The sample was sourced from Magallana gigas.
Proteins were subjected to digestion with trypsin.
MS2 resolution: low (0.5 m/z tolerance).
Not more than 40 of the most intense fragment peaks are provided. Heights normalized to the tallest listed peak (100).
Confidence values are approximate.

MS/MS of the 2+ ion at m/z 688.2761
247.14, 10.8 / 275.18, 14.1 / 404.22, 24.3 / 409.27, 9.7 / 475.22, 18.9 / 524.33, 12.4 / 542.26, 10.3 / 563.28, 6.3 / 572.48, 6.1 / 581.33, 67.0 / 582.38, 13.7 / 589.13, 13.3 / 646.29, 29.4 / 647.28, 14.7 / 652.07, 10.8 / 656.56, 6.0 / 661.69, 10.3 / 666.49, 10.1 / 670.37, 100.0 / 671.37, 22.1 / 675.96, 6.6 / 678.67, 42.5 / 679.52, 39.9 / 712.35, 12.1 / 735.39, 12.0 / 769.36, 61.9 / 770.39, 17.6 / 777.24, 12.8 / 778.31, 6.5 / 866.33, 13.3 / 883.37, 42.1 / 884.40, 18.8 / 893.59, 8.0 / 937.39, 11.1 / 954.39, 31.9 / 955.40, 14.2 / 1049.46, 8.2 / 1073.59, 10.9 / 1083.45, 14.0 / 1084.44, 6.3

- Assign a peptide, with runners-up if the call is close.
  EYEANGMGDFDK, probability 99%

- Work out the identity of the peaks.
  275.18 -> b2-H2O, 404.22 -> b3-H2O, 409.27 -> y3, 475.22 -> b4-H2O, 524.33 -> y4, 542.26 -> y10(2+), 563.28 -> y5-H2O, 581.33 -> y5, 582.38 -> y5 13C, 646.29 -> b6-H2O, 712.35 -> y6, 769.36 -> y7, 770.39 -> y7 13C, 777.24 -> b7-H2O, 866.33 -> y8-NH3, 883.37 -> y8, 884.40 -> y8 13C, 937.39 -> y9-NH3, 954.39 -> y9, 955.40 -> y9 13C, 1083.45 -> y10, 1084.44 -> y10 13C